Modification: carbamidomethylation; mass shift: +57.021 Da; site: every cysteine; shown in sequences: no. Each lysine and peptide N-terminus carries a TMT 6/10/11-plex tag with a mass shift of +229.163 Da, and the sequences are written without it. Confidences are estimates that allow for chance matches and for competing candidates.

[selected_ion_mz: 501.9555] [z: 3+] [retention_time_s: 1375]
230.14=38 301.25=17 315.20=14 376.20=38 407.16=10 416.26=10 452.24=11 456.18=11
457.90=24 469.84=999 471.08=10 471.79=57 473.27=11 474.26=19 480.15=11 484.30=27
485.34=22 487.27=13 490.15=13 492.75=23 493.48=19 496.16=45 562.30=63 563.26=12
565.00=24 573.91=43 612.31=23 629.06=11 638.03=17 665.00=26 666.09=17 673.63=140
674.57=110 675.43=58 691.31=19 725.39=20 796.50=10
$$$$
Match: NRELAEGEK
Estimated confidence: 98%
Mods: only the fixed ones
Monoisotopic mass: 1502.8459 Da
Share of listed intensity explained: 14%
Cleavages seen: 2 of 8
Protein: Ladinin-1 (Lad1, P57016)
Position in protein: 161-169
Protein's organism: Mus musculus
Residues whose order the peaks leave open: N1-E6, G7-E8
Matched peaks:
- y3, 562.30
- b6(2+), 471.79
- precursor-H2O(3+), 496.16
- y1, 376.20
- b8(2+), 565.00
- b3-NH3, 612.31
- b4-NH3, 725.39
- y3 M+1, 563.26

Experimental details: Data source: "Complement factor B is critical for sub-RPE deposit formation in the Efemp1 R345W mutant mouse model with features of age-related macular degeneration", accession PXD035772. The biological source of the sample is Mus musculus. Enzyme used for proteolysis: trypsin. Spectra were recorded on Orbitrap Fusion Lumos using CID fragmentation. Fragment tolerance: 0.5 m/z.